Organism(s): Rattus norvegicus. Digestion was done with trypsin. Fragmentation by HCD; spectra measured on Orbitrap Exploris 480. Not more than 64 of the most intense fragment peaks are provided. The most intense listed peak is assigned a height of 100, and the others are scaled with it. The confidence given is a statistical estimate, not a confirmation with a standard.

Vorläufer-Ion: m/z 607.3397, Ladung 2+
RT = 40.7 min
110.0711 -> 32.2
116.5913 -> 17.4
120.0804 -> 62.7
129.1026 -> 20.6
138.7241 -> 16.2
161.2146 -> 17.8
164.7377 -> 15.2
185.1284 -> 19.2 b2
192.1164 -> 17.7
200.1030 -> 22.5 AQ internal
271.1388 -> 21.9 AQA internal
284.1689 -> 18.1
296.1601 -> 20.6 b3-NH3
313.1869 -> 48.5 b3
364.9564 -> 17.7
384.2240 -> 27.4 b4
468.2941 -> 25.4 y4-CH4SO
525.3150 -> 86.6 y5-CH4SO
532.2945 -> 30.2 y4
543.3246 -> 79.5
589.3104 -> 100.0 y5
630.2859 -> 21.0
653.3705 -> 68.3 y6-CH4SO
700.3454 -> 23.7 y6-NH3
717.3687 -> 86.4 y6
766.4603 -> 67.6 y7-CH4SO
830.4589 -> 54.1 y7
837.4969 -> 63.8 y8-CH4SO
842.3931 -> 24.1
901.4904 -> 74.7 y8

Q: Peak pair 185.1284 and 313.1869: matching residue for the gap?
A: Gap: 128.0585 | Match: glutamine (Q) | Residue mass: 128.0586

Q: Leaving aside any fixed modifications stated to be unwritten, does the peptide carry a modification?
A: Yes, this peptide has oxidation on M10.

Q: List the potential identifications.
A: {"LAQALQGPLM(+15.99)R": "99%"}

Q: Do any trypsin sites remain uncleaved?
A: No missed sites.

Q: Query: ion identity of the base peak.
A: The peak at m/z 589.3104 is the ion y5, which here means the last 5 residues (GPLMR), charge 1+.

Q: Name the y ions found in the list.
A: y4, y5, y6, y7 and y8.

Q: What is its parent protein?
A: Malonyl-CoA decarboxylase, mitochondrial (Mlycd, Q920F5), residues 389 to 399.